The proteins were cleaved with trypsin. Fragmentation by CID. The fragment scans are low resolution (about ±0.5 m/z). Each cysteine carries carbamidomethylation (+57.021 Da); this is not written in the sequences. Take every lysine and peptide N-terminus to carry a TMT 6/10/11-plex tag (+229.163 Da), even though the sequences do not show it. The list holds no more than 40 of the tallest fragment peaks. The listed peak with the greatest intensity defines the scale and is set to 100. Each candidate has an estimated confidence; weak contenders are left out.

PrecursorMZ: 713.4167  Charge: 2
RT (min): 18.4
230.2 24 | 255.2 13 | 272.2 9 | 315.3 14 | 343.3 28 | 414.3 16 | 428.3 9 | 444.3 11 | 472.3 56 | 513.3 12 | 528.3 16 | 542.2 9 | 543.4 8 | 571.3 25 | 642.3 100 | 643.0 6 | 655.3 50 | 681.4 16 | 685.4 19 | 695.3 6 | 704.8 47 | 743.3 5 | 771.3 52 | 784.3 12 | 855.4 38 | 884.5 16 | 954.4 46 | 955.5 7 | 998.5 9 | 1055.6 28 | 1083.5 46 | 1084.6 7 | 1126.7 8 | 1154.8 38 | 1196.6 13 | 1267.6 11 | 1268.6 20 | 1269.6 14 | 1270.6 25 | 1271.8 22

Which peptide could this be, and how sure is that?
- LEVAELNGVPR, high, 99%

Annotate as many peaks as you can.
642.3,b4
472.3,b2
771.3,b5
655.3,y6
704.8,p-H2O++
954.4,y9
1083.5,y10
1154.8,b9
855.4,y8
1055.6,b8
343.3,b1
571.3,b3
884.5,b6
315.3,a1
255.2,y2-NH3
784.3,y7
444.3,a2
998.5,b7
272.2,y2
428.3,y4 or y8++
542.2,y5
1126.7,a9
1084.6,y10 isotope
955.5,y9 isotope
743.3,a5

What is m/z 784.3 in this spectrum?
mz=784.3; ion=y7; description=the last 7 residues (ELNGVPR), charge 1+

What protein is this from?
Plakophilin-2 (PKP2, Q99959), residues 431 to 441.